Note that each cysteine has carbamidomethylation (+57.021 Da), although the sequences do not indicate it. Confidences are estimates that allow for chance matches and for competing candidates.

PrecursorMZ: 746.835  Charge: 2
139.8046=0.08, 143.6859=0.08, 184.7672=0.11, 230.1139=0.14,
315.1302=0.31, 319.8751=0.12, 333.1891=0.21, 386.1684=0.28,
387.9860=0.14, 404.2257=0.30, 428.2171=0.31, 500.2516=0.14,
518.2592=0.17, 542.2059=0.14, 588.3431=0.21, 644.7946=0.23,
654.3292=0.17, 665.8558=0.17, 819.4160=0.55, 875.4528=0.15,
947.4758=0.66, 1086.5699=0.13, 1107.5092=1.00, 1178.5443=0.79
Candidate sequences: {"DAQACQACALAASR": "almost certain, 99%"}
Modifications: only the fixed ones
Theoretical neutral mass: 1491.6558 Da
Matched intensity: 71%
Bonds covered: 7 of 13
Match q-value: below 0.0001
Protein: Type-4 uracil-DNA glycosylase (FEAC_04930, A0A0D8FX12)
Protein's organism: Ferrimicrobium acidiphilum
Fragment ions:
| m/z | ion |
|---|---|
| 230.11 | int. AAS |
| 315.13 | b3 |
| 333.19 | y3 |
| 386.17 | b4 |
| 404.23 | y4 |
| 588.34 | y6 |
| 644.79 | y12-H2O^2 |
| 819.42 | y8 |
| 947.48 | y9 |
| 1107.51 | y10 |
| 1178.54 | y11 |

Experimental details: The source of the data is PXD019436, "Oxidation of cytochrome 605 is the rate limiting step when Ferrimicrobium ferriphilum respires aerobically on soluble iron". The analysed material came from Ferrimicrobium acidiphilum DSM 19497. The sample: strain: DSM 19497; material: cells. Digested with trypsin. Which instrument and fragmentation? Orbitrap Fusion and HCD.